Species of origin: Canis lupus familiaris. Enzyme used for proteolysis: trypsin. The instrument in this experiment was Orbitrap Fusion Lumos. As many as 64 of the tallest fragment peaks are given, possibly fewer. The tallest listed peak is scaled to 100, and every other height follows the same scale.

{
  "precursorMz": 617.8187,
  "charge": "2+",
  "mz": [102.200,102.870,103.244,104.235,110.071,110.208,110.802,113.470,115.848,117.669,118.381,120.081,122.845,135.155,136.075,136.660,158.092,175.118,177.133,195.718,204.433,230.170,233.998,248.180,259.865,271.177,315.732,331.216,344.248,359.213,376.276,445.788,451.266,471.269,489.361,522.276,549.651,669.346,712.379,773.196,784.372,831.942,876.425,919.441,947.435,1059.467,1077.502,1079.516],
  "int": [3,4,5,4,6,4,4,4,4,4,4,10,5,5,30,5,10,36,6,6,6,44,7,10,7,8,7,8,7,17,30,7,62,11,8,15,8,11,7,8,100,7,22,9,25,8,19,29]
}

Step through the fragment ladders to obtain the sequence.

With a charge of 2+, the precursor at m/z 617.8187 amounts to 1233.623 Da as a neutral molecule.

Beginning at water plus a proton (19.018), read the y ions from the C-terminus:
y1 175.118: +156.100 = R
y3 451.266: +276.148 = perhaps L/I + Y (order unknown)
y(n) 876.425: +425.159 = an unresolved gap
Spacing between the final y ion and MH+: 358.21 = E with the terminal +229.16

b ladder, starting at 1.007 for a proton, read from the N-terminus:
b1 359.213: +358.206 = E with the terminal +229.16
b2 522.276: +163.063 = Y
b3 669.346: +147.070 = F
b4 784.372: +115.026 = D
b5 947.435: +163.063 = Y
Delta mass, final b ion to full peptide (MH+ minus water): 269.18 = perhaps L/I + R (order unknown)

b 947.435 plus y 175.118 differs from the neutral mass plus two protons by 113.08 = L/I

Answer: the peptide is (+229.16)-EYFDYIR, with calculated mass 1233.623 Da. The mass differences alone cannot distinguish L from I.

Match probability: 0.95
Annotated peaks: imm(F) at 120.081; imm(Y) at 136.075; y(1)-17 at 158.092; y(1) at 175.118; cleaved tag at 230.170; y(2)-17 at 271.177; a(1) at 331.216; b(1) at 359.213; y(3) at 451.266; b(2) at 522.276; b(3) at 669.346; b(4) at 784.372; y(6) at 876.425; a(5) at 919.441; b(5) at 947.435